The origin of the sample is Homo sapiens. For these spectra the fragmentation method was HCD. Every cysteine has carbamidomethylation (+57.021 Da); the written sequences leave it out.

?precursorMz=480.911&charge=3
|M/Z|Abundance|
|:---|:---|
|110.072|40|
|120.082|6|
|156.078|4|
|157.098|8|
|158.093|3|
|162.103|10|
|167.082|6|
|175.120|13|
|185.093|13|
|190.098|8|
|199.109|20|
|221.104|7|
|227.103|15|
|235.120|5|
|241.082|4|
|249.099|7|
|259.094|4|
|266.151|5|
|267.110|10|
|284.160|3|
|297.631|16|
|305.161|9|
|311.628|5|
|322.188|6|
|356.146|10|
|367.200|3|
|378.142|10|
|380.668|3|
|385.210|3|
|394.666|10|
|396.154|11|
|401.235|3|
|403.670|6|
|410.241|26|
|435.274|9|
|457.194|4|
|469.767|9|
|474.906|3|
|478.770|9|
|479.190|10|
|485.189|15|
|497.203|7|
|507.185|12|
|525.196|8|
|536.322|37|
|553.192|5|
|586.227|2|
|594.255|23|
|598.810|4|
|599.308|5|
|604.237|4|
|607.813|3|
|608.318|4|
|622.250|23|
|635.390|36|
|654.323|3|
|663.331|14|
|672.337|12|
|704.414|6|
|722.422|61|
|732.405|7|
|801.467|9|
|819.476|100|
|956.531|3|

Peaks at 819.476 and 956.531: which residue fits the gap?
The spacing of 137.055 matches histidine (H), whose residue mass is 137.059.

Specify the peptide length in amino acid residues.
It has 12 residues.

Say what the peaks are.
y7 (819.476), y6 (722.422), immonium H (110.072), y4 (536.322), y5 (635.390), y7^2 (410.241), b5 (622.250), a5 (594.255), a2 (199.109), b2 (227.103), b4 (485.189), y11-H2O^2 (663.331), internal PS (185.093), y1 (175.120), y11^2 (672.337), internal EEH (396.154), internal EH (267.110), b3 (356.146), b7-H2O^2 (394.666), internal EEH-H2O (378.142), y3 (435.274), y8^2 (478.770), y7-H2O (801.467), y8-H2O^2 (469.767), y2-NH3 (305.161), internal PS-CO (157.098), internal EEEH (525.196), internal EH-H2O (249.099), b7^2 (403.670), internal PS-H2O (167.082), immonium F (120.082), y2 (322.188), y6-H2O (704.414), b5^2 (311.628), internal HP (235.120), internal PSV-H2O (266.151), y10-H2O^2 isotope (599.308), internal EE (259.094), internal EE-H2O (241.082), b5-H2O (604.237), a4 (457.194), y10^2 isotope (608.318), y10-H2O^2 (598.810), y8 (956.531), precursor-H2O^3 (474.906), y1-NH3 (158.093), internal PSVT (385.210), y10^2 (607.813), internal PSV (284.160), y7-H2O^2 (401.235)

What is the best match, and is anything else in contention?
- PEEEHPSVTLFR, probability 0.99

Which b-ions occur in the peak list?
b2, b3, b4, b5 and b7.

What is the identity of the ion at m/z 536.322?
The peak at m/z 536.322 comes from y4, that is, the last 4 residues (TLFR), charge 1+.